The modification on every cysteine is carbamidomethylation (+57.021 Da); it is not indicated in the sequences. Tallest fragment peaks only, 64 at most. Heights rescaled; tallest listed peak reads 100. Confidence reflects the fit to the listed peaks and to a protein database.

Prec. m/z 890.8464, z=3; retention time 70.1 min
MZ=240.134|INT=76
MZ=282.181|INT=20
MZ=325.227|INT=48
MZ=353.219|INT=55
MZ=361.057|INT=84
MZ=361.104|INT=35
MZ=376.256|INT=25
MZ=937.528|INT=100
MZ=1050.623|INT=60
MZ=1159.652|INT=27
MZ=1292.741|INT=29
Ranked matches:
* APAILDVIDKENVEIIGEYIVTKK (confidence 0.90)
PTMs: none
Calculated mass: 2669.4891 Da
Mass error: +10.6 ppm
Matched intensity: 70%
Bonds covered: 6 of 23
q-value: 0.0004
Source protein: Probable pyridoxal 5'-phosphate synthase subunit pdx2 (pdx2, Q54J48)
Position in protein: 176-199
Explained peaks: {"y8": 937.53, "b3": 240.13, "y9": 1050.62, "b4": 353.22, "y11": 1292.74, "y20^2": 1159.65, "y3": 376.26, "PAI internal": 282.18}

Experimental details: Taxonomy: Dictyostelium discoideum. The study identifies the PripA-TbcrA complex acting as a Rab GAP cascade during macropinosome maturation in Dictyostelium. Proteins bound to PripA-GFP were pulled down with anti-GFP beads, separated by SDS-PAGE, and each lane was cut into three slices for LC-MS/MS. Protease for the digest: trypsin. Note that the data were acquired on Q Exactive with HCD fragmentation.